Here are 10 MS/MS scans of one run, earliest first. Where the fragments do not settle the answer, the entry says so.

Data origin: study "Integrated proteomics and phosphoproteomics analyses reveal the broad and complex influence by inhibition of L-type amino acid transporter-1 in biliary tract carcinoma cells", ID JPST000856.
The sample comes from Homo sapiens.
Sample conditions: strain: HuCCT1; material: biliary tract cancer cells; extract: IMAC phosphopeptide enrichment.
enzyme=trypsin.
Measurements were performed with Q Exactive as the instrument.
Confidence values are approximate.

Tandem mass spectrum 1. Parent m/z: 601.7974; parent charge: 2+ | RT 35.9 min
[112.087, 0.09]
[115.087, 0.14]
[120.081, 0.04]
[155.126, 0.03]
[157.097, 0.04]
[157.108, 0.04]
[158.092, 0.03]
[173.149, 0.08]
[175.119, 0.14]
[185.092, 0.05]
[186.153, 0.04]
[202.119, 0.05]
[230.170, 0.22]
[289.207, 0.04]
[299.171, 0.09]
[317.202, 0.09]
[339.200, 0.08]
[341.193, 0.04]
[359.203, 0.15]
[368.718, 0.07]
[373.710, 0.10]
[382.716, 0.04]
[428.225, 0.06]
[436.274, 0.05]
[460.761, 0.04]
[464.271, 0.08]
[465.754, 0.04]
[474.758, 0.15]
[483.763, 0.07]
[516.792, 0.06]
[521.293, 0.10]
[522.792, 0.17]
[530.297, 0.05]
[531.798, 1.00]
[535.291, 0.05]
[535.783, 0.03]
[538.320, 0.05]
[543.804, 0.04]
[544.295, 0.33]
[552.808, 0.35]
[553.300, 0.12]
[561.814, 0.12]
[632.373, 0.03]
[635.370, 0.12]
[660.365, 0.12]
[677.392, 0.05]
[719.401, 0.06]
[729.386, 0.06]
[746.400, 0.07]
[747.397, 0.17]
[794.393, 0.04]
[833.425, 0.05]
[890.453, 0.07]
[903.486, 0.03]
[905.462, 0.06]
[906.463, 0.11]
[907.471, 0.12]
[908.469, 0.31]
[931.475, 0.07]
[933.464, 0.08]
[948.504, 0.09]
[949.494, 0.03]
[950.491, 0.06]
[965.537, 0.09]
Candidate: [TMT6plex]-SFGRS[Phospho]PSR
Reliability: strong, 85%
Next best: [TMT6plex]-SFGRSPS[Phospho]R (very weak, 15%)
Too few site-determining ions to place the modification firmly.
Intensity explained: 29%; Backbone bonds with an ion: 6 of 7; From protein: Zinc finger C3H1 domain-containing protein (ZFC3H1, O60293); Neutral mass: 1201.580 Da
Peak labels for the first candidate: 175.12 (y1), 359.20 (y3), 317.20 (b1), 464.27 (b2), 521.29 (b3), 677.39 (b4), 339.20 (b4^2), 157.11 (y1-H2O), 158.09 (y1-NH3), 341.19 (y3-H2O), 428.23 (y4-H3PO4), 660.37 (b4-NH3), 373.71 (b5-H3PO4^2), 465.75 (b7-H3PO4^2), 289.21 (a1), 436.27 (a2), 552.81 (prec-H3PO4^2), 112.09 (Imm-R-NH3), 120.08 (Imm-F), 230.17 (cleaved tag)

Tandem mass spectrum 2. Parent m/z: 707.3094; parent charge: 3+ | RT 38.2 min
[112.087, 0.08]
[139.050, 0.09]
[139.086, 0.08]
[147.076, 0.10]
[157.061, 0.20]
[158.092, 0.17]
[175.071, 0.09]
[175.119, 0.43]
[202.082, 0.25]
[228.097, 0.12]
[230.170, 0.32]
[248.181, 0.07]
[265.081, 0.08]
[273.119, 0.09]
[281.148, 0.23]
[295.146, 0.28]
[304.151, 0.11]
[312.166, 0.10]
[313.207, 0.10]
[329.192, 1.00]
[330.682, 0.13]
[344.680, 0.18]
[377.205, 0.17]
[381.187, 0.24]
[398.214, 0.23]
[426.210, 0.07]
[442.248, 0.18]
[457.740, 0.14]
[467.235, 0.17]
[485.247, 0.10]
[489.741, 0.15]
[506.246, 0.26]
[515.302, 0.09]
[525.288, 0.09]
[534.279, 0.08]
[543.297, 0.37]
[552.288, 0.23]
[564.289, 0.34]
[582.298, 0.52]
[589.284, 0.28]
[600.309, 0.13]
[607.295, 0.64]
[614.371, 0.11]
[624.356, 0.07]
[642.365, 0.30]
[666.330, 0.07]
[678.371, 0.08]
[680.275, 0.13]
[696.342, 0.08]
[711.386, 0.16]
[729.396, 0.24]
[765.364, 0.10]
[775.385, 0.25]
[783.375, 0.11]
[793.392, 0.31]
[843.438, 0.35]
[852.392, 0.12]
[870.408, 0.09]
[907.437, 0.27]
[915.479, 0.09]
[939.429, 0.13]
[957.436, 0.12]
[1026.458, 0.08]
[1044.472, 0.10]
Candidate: [TMT6plex]-M[Oxidation]ETVSNASSSSNPSS[Phospho]PGR
Reliability: very strong, 98%
Intensity explained: 65%; Backbone bonds with an ion: 8 of 17; From protein: Sister chromatid cohesion protein PDS5 homolog B (PDS5B, Q9NTI5); Neutral mass: 2118.906 Da
Peak labels: 175.12 (y1), 329.19 (y3), 680.28 (y6), 377.21 (b1), 506.25 (b2), 607.30 (b3), 793.39 (b5), 907.44 (b6), 158.09 (y1-NH3), 312.17 (y3-NH3), 398.21 (y4-H3PO4), 485.25 (y5-H3PO4), 582.30 (y6-H3PO4), 696.34 (y7-H3PO4), 783.38 (y8-H3PO4), 870.41 (y9-H3PO4), 957.44 (y10-H3PO4), 1044.47 (y11-H3PO4), 442.25 (b2-CH4SO), 543.30 (b3-CH4SO), 589.28 (b3-H2O), 642.37 (b4-CH4SO), 729.40 (b5-CH4SO), 775.39 (b5-H2O), 843.44 (b6-CH4SO), 147.08 (internal-SS-CO), 157.06 (internal-SS-H2O), 175.07 (internal-SS), 202.08 (internal-SN), 273.12 (internal-SNA), 112.09 (Imm-R-NH3), 230.17 (cleaved tag)

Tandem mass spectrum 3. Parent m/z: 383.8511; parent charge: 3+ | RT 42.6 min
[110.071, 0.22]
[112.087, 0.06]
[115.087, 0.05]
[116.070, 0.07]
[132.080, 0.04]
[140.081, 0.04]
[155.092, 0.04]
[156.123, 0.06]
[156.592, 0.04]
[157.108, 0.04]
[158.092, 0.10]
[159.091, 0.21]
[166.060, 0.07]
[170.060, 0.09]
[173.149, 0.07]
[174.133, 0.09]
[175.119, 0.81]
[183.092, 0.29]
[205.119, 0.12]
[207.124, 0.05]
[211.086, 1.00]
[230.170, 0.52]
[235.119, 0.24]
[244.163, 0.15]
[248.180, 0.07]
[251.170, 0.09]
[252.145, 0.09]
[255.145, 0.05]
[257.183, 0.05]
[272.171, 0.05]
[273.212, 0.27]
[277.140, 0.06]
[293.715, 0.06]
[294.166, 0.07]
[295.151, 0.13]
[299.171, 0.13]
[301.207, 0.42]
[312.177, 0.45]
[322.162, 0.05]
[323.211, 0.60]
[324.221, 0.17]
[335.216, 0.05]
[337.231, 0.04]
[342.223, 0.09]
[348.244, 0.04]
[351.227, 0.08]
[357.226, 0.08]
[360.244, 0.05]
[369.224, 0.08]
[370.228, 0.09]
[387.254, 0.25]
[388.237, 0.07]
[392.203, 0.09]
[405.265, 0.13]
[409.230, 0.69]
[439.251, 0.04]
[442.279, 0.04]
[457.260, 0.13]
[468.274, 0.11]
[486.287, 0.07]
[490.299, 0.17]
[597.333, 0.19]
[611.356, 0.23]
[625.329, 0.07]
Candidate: [TMT6plex]-ASS[Phospho]WPHR
Reliability: strong, 90%
Next best: [TMT6plex]-AS[Phospho]SWPHR (very weak, 5%)
Too few site-determining ions to place the modification firmly.
Intensity explained: 45%; Backbone bonds with an ion: 5 of 6; From protein: Rho guanine nucleotide exchange factor 5 (ARHGEF5, Q12774); Neutral mass: 1148.531 Da
Peak labels for the first candidate: 175.12 (y1), 312.18 (y2), 156.59 (y2^2), 409.23 (y3), 205.12 (y3^2), 301.21 (b1), 388.24 (b2), 157.11 (y1-H2O), 158.09 (y1-NH3), 294.17 (y2-H2O), 295.15 (y2-NH3), 392.20 (y3-NH3), 370.23 (b2-H2O), 457.26 (b3-H3PO4), 273.21 (a1), 360.24 (a2), 110.07 (Imm-H), 112.09 (Imm-R-NH3), 159.09 (Imm-W), 230.17 (cleaved tag)

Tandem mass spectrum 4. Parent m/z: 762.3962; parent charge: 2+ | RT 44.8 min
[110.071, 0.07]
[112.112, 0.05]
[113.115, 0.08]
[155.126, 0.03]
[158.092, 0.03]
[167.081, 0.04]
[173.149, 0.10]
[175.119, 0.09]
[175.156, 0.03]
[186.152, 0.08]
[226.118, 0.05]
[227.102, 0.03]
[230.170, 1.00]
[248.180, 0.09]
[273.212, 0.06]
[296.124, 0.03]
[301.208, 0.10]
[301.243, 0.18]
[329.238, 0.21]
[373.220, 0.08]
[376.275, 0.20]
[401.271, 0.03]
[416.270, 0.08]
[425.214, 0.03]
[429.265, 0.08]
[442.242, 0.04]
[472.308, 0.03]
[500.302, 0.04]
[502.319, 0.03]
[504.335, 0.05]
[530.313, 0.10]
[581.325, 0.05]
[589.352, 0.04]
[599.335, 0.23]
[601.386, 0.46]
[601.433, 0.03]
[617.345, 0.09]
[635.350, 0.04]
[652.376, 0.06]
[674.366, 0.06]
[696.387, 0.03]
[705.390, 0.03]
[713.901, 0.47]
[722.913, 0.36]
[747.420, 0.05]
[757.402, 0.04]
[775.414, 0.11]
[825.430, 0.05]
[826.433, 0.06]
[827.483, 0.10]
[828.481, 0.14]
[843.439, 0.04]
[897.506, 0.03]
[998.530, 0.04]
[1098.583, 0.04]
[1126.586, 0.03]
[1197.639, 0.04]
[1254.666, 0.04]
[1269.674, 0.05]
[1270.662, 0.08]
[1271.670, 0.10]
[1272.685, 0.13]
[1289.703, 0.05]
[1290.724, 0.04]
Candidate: [TMT6plex]-VSNS[Phospho]PEPQK[TMT6plex]
Reliability: very strong, 99%
Intensity explained: 43%; Backbone bonds with an ion: 7 of 8; From protein: C-Jun-amino-terminal kinase-interacting protein 4 (SPAG9, O60271); Neutral mass: 1522.778 Da
Peak labels: 376.28 (y1), 504.34 (y2), 601.39 (y3), 827.48 (y5), 329.24 (b1), 416.27 (b2), 530.31 (b3), 599.34 (b4-H3PO4), 696.39 (b5-H3PO4), 825.43 (b6-H3PO4), 301.24 (a1), 502.32 (a3), 230.17 (cleaved tag)

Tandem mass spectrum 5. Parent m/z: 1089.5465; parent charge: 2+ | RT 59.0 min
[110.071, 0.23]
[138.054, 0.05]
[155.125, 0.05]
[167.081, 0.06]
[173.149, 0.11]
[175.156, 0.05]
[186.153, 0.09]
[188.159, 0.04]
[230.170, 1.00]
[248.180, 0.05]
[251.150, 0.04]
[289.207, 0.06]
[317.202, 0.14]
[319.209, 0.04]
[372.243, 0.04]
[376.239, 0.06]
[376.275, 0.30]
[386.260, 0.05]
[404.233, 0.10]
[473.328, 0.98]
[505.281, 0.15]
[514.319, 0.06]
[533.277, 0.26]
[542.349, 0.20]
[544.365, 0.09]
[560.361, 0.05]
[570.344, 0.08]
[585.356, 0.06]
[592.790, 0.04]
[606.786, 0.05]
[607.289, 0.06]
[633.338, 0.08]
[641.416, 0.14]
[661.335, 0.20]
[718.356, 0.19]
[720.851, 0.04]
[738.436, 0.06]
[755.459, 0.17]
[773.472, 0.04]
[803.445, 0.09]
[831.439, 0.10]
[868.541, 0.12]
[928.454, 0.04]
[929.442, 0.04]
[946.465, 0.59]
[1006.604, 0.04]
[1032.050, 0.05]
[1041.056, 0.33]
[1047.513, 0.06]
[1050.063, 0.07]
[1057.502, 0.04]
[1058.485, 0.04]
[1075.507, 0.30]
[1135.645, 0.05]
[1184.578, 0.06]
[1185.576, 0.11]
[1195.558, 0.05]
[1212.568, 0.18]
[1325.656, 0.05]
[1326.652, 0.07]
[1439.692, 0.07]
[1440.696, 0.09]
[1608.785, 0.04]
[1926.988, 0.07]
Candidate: [TMT6plex]-SSEQGLDEHINVS[Phospho]PK[TMT6plex]
Reliability: very strong, 99%
Intensity explained: 77%; Backbone bonds with an ion: 13 of 14; From protein: Sciellin (SCEL, O95171); Neutral mass: 2177.078 Da
Peak labels: 376.28 (y1), 473.33 (y2), 317.20 (b1), 404.23 (b2), 533.28 (b3), 661.34 (b4), 718.36 (b5), 831.44 (b6), 946.47 (b7), 1075.51 (b8), 1212.57 (b9), 606.79 (b9^2), 1325.66 (b10), 1439.69 (b11), 542.35 (y3-H3PO4), 641.42 (y4-H3PO4), 755.46 (y5-H3PO4), 868.54 (y6-H3PO4), 928.45 (b7-H2O), 929.44 (b7-NH3), 1057.50 (b8-H2O), 1058.49 (b8-NH3), 289.21 (a1), 376.24 (a2), 505.28 (a3), 633.34 (a4), 803.45 (a6), 1047.51 (a8), 1184.58 (a9), 251.15 (internal-HI), 110.07 (Imm-H), 230.17 (cleaved tag), 607.29 (b9^2 13C), 1326.65 (b10 13C), 1440.70 (b11 13C)

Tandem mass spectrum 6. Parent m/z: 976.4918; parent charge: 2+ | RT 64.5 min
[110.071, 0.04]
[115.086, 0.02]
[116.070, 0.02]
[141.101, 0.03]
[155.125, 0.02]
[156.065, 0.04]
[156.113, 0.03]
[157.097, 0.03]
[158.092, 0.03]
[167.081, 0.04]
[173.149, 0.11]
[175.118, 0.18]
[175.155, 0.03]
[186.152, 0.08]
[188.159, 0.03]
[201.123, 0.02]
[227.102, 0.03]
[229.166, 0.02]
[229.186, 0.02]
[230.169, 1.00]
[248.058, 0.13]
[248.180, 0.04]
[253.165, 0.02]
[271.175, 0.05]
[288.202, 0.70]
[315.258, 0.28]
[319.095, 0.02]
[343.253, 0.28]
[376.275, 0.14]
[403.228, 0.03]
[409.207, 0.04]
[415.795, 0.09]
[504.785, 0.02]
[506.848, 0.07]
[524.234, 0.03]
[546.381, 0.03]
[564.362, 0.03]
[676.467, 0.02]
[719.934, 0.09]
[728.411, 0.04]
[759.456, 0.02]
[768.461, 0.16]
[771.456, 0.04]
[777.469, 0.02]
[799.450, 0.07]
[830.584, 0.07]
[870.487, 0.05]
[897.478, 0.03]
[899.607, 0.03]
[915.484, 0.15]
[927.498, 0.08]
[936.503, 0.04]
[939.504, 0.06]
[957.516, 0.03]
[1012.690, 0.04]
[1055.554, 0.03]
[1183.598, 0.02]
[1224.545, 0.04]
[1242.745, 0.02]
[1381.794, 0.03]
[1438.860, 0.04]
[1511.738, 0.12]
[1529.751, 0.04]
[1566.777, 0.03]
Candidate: [TMT6plex]-LPSGSGAAS[Phospho]PTGSAVDIR
Reliability: strong, 90%
Intensity explained: 62%; Backbone bonds with an ion: 8 of 17; From protein: Neuroblast differentiation-associated protein AHNAK (AHNAK, Q09666); Neutral mass: 1950.969 Da
Peak labels: 175.12 (y1), 288.20 (y2), 403.23 (y3), 915.48 (y9), 343.25 (b1), 728.41 (b6), 799.45 (b7), 870.49 (b8), 158.09 (y1-NH3), 271.18 (y2-NH3), 897.48 (y9-H2O), 1055.55 (y11-H3PO4), 1183.60 (y13-H3PO4), 1511.74 (y17-H3PO4), 939.50 (b9-H3PO4), 1566.78 (b16-H3PO4), 315.26 (a1), 771.46 (a7), 927.50 (prec-H3PO4^2), 230.17 (cleaved tag)

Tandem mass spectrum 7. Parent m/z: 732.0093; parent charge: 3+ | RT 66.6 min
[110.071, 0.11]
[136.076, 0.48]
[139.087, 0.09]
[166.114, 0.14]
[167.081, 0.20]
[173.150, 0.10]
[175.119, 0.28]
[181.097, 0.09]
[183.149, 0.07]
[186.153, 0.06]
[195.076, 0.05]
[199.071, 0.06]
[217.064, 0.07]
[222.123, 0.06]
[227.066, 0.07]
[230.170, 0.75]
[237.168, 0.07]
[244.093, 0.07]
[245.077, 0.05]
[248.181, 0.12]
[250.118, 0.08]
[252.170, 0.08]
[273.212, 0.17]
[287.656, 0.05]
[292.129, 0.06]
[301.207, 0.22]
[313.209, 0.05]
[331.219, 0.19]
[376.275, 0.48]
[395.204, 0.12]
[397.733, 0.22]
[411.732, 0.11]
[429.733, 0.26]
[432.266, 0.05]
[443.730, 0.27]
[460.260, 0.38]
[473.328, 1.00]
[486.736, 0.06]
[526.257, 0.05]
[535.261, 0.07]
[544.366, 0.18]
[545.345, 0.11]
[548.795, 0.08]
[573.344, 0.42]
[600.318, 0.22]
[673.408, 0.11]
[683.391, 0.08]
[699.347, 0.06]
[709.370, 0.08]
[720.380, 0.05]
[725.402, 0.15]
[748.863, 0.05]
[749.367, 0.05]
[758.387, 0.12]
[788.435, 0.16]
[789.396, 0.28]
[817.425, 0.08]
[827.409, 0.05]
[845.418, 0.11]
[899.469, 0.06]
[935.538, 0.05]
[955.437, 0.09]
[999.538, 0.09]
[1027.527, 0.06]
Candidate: [TMT6plex]-APSDTGSLS[Phospho]PPWDQDRR
Reliability: very strong, 98%
Intensity explained: 30%; Backbone bonds with an ion: 9 of 16; From protein: Melanoma inhibitory activity protein 2 (MIA2, Q96PC5); Neutral mass: 2193.006 Da
Peak labels: 175.12 (y1), 331.22 (y2), 166.11 (y2^2), 287.66 (y4^2), 486.74 (y7^2), 535.26 (y8^2), 301.21 (b1), 600.32 (b4), 758.39 (b6), 845.42 (b7), 313.21 (y2-H2O), 955.44 (y7-NH3), 526.26 (y8-H2O^2), 748.86 (y13-H3PO4^2), 827.41 (b7-H2O), 1027.53 (b9-H3PO4), 273.21 (a1), 817.43 (a7), 699.35 (prec-H3PO4^3), 230.17 (cleaved tag), 749.37 (y13-H3PO4^2 13C)

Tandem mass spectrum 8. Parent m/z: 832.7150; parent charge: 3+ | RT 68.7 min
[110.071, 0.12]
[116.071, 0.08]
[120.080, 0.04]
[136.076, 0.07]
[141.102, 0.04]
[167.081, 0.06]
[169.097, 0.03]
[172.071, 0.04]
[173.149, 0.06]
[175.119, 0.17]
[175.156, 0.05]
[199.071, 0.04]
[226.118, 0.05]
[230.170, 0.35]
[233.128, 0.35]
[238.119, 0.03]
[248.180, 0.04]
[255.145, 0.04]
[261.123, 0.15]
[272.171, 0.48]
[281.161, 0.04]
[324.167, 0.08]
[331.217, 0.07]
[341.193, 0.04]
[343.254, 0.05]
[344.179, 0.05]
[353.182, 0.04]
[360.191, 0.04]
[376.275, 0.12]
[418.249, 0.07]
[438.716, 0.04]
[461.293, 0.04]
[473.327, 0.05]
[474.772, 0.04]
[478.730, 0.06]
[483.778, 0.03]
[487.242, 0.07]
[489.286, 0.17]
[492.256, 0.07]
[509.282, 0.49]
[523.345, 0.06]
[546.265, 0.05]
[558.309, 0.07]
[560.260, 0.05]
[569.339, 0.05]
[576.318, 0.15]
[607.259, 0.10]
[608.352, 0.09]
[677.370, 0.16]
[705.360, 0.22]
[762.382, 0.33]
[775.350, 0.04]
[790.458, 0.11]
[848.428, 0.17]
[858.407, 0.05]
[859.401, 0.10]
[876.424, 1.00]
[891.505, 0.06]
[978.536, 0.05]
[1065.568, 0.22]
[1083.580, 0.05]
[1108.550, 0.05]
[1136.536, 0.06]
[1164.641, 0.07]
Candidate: [TMT6plex]-TSASEGNPYVSSTLS[Phospho]VPAS[Phospho]PR
Reliability: weak, 60%
Next best: [TMT6plex]-TSASEGNPYVS[Phospho]STLSVPAS[Phospho]PR (very weak, 10%); [TMT6plex]-TSASEGNPY[Phospho]VSSTLSVPAS[Phospho]PR (very weak, 10%); [TMT6plex]-TSASEGNPYVSS[Phospho]TLSVPAS[Phospho]PR (very weak, 5%)
Too few site-determining ions to place the modification firmly.
From protein: Pleckstrin homology-like domain family B member 2 (PHLDB2, Q86SQ0); Neutral mass: 2495.123 Da
Peak labels for the first candidate: 175.12 (y1), 272.17 (y2), 607.26 (y5), 331.22 (b1), 418.25 (b2), 489.29 (b3), 576.32 (b4), 705.36 (b5), 762.38 (b6), 876.42 (b7), 1136.54 (b9), 255.15 (y2-NH3), 341.19 (y3-H3PO4), 509.28 (y5-H3PO4), 608.35 (y6-H3PO4), 775.35 (y7-H3PO4), 558.31 (b4-H2O), 858.41 (b7-H2O), 859.40 (b7-NH3), 461.29 (a3), 677.37 (a5), 848.43 (a7), 1108.55 (a9), 141.10 (internal-PA-CO), 169.10 (internal-PA), 172.07 (internal-GN), 233.13 (internal-PY-CO), 261.12 (internal-PY), 360.19 (internal-PYV), 136.08 (Imm-Y), 230.17 (cleaved tag)

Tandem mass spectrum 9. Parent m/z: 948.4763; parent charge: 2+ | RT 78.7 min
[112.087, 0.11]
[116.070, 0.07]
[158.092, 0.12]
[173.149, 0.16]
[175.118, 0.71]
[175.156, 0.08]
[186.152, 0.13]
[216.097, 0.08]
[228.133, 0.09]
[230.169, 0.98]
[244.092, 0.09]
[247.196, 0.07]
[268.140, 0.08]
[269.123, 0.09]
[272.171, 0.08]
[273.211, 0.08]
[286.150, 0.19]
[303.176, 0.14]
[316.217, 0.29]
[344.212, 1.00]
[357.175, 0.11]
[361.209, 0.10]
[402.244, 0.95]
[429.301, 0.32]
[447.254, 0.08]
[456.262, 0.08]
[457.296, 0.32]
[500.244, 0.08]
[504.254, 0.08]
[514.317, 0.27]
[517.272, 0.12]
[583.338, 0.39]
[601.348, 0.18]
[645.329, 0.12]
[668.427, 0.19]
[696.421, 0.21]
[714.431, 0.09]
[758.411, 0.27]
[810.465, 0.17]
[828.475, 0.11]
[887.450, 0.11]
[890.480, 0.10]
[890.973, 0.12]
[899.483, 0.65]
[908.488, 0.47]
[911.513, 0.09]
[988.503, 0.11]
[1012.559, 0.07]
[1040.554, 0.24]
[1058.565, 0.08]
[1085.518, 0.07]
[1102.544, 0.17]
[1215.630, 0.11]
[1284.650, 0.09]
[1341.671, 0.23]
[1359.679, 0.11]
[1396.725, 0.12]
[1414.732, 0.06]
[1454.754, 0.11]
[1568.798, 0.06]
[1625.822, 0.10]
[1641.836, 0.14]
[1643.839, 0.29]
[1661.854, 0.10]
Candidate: [TMT6plex]-NLGS[Phospho]INTELQDVQR
Reliability: very strong, 99%
Intensity explained: 73%; Backbone bonds with an ion: 13 of 13; From protein: Vesicle-trafficking protein SEC22b (SEC22B, O75396); Neutral mass: 1894.938 Da
Peak labels: 175.12 (y1), 303.18 (y2), 402.24 (y3), 517.27 (y4), 645.33 (y5), 758.41 (y6), 887.45 (y7), 988.50 (y8), 1102.54 (y9), 1215.63 (y10), 344.21 (b1), 457.30 (b2), 514.32 (b3), 158.09 (y1-NH3), 286.15 (y2-NH3), 500.24 (y4-NH3), 1085.52 (y9-NH3), 1284.65 (y11-H3PO4), 1341.67 (y12-H3PO4), 1454.75 (y13-H3PO4), 583.34 (b4-H3PO4), 696.42 (b5-H3PO4), 810.47 (b6-H3PO4), 911.51 (b7-H3PO4), 1040.55 (b8-H3PO4), 1396.73 (b11-H3PO4), 316.22 (a1), 429.30 (a2), 899.48 (prec-H3PO4^2), 216.10 (internal-NT), 228.13 (internal-IN), 244.09 (internal-QD), 357.18 (internal-LQD), 112.09 (Imm-R-NH3), 230.17 (cleaved tag)

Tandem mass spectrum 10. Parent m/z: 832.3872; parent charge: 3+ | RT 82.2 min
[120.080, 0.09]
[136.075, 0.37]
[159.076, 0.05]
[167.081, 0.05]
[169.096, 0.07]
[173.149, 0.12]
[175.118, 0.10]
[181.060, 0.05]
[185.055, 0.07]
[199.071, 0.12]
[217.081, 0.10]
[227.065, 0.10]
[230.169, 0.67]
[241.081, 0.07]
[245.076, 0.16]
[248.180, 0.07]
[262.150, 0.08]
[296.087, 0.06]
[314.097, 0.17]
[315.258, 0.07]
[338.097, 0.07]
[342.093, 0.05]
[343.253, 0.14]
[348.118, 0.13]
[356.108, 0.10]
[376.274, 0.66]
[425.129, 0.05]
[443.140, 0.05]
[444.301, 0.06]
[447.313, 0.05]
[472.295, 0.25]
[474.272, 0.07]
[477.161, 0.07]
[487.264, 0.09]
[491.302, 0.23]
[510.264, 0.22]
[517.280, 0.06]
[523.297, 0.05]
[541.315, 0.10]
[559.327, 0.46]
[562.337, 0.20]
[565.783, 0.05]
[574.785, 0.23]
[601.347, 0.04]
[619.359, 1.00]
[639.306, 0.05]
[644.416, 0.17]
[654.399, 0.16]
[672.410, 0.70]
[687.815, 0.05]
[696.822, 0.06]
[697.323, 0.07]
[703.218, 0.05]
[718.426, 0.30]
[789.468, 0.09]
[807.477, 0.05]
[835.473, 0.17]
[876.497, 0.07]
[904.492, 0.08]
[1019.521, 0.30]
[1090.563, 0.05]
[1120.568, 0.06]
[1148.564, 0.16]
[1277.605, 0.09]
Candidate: [TMT6plex]-LESLYS[Phospho]DEEDESAVGADK[TMT6plex]
Reliability: very strong, 99%
Intensity explained: 74%; Backbone bonds with an ion: 13 of 17; From protein: Solute carrier family 12 member 4 (SLC12A4, Q9UP95); Neutral mass: 2494.140 Da
Peak labels: 376.27 (y1), 491.30 (y2), 562.34 (y3), 619.36 (y4), 718.43 (y5), 789.47 (y6), 876.50 (y7), 1120.57 (y9), 343.25 (b1), 472.30 (b2), 559.33 (b3), 672.41 (b4), 835.47 (b5), 474.27 (y2-NH3), 601.35 (y4-H2O), 541.32 (b3-H2O), 654.40 (b4-H2O), 904.49 (b6-H3PO4), 1019.52 (b7-H3PO4), 1148.56 (b8-H3PO4), 1277.61 (b9-H3PO4), 315.26 (a1), 444.30 (a2), 644.42 (a4), 807.48 (a5), 159.08 (internal-SA), 199.07 (internal-ES-H2O), 217.08 (internal-ES), 227.07 (internal-DE-H2O), 245.08 (internal-DE), 136.08 (Imm-Y), 230.17 (cleaved tag)